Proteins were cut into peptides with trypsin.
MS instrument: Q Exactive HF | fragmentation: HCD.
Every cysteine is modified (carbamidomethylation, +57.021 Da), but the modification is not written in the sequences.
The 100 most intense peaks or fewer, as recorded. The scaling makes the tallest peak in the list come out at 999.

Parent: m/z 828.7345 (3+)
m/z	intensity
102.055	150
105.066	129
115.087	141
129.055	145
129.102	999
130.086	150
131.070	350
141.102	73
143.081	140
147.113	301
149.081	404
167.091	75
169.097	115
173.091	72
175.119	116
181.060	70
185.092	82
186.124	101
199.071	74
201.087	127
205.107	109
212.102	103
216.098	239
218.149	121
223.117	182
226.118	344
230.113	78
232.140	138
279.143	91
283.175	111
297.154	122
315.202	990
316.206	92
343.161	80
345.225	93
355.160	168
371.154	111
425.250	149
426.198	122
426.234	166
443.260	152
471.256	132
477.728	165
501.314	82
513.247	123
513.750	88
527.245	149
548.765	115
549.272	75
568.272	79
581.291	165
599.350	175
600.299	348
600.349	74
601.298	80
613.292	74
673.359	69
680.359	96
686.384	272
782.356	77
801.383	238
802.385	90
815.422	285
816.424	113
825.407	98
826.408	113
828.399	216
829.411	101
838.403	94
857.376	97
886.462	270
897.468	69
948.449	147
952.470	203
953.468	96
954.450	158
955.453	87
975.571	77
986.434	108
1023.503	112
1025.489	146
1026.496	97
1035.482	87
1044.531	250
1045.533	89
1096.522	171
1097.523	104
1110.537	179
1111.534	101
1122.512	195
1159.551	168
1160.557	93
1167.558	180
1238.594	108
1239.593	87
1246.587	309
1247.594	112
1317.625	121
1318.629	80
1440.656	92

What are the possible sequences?
1) KAAAEEPQEAAAASDGTAESGVQPAK [0.99]

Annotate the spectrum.
147.113 y1 | 218.149 y2 | 315.202 y3 | 443.260 y4 | 599.350 y6 | 686.384 y7 | 815.422 y8 | 886.462 y9 | 1044.531 y11 | 1159.551 y12 | 1246.587 y13 | 1317.625 y14 | 471.256 b5 | 600.299 b6 | 825.407 b8 | 954.450 b9 | 477.728 b9 2+ | 1025.489 b10 | 513.247 b10 2+ | 1096.522 b11 | 548.765 b11 2+ | 1167.558 b12 | 1238.594 b13 | 1440.656 b15 | 129.102 y1-H2O | 130.086 y1-NH3 | 425.250 y4-H2O | 426.234 y4-NH3 | 212.102 AAS-H2O internal | 230.113 AAS internal | 297.154 QPA internal | 343.161 AAAE internal | 355.160 EPQ internal | 426.198 PQEA internal | 568.272 PQEAAA internal | 102.055 immonium E | 316.206 y3 13C | 513.750 b10 2+ 13C | 549.272 b11 2+ 13C | 600.349 y6 13C | 601.298 b6 13C | 816.424 y8 13C | 955.453 b9 13C | 1026.496 b10 13C | 1045.533 y11 13C | 1097.523 b11 13C | 1160.557 y12 13C | 1239.593 b13 13C | 1247.594 y13 13C | 1318.629 y14 13C

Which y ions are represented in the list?
y1, y2, y3, y4, y6, y7, y8, y9, y11, y12, y13 and y14.